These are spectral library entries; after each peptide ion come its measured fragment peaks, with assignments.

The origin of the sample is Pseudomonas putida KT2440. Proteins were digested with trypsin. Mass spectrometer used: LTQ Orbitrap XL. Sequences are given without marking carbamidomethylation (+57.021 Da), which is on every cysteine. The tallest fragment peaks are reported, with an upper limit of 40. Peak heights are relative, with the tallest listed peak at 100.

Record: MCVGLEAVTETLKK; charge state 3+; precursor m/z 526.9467
> 1188.667(16) y11
> 1018.576(18) y9
> 889.532(32) y8
> 826.442(15)
> 818.498(36) y7
> 724.400(9) y13++
> 719.430(100) y6
> 690.294(4) b6
> 644.378(16) y12++
> 618.382(14) y5
> 594.842(25) y11++
> 489.337(18) y4
> 360.216(9) y6++
> 317.128(17) int(CVG)
> 292.079(47) b2
> 275.209(15) y2
> 232.111(40)
> 171.112(20) int(GL)
> 149.074(50)
> 147.113(13) y1
> 143.118(54) int(GL-CO)
> 129.102(44) y1-H2O
> 120.081(48)
Confidence: 99%

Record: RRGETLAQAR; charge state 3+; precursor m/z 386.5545
> 583.298(34) b5-NH3
> 558.337(11) y5
> 549.809(21)
> 492.271(12) b9++
> 478.274(6)
> 456.753(41) b8++
> 445.250(100) y4
> 442.758(5)
> 392.725(30) b7++
> 380.880(18) p-NH3+++
> 380.552(15) p-H2O+++
> 374.216(36) y3
> 371.878(61)
> 343.209(11)
> 250.141(20) b4++
> 236.142(14)
> 175.118(37) y1
> 158.093(20) y1-NH3
> 86.097(81) immonium L/I
Confidence: 99%